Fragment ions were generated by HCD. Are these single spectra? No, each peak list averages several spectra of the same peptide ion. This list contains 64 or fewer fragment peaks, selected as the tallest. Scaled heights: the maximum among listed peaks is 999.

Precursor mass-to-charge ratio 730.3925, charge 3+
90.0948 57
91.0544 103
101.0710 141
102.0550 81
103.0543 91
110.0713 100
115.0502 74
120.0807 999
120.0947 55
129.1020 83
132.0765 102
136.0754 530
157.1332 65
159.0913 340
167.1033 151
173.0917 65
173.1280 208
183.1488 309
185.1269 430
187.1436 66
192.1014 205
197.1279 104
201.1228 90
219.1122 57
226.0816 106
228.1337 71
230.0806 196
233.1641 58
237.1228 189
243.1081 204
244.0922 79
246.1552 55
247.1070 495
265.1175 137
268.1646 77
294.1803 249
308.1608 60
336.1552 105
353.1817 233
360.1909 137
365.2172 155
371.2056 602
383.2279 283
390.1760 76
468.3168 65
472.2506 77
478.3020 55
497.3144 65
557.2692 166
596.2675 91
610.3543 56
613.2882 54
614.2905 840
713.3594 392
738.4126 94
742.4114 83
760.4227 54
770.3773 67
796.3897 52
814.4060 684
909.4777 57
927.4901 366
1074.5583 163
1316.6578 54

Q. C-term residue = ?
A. Arginine [R].

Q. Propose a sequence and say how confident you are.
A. YTLPLTAINQFLTVGGEWR(+10.01), 99%

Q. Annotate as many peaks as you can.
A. {"101.0710": "imm. Q", "102.0550": "imm. E", "115.0502": "int. GG", "120.0807": "imm. F", "136.0754": "imm. Y", "159.0913": "imm. W", "173.0917": "int. TA", "173.1280": "int. TV-CO", "185.1269": "y1", "201.1228": "int. TV", "226.0816": "int. GGE-H2O", "228.1337": "int. IN", "237.1228": "a2", "243.1081": "int. NQ", "244.0922": "int. GGE", "247.1070": "b2-H2O", "265.1175": "b2", "360.1909": "b3-H2O", "371.2056": "y2", "383.2279": "int. PLTA", "390.1760": "int. NQF", "557.2692": "y4", "610.3543": "int. PLTAIN", "614.2905": "y5", "713.3594": "y6", "742.4114": "b7-H2O", "760.4227": "b7", "796.3897": "y7-H2O", "814.4060": "y7", "909.4777": "y8-H2O", "927.4901": "y8", "1074.5583": "y9", "1316.6578": "y11"}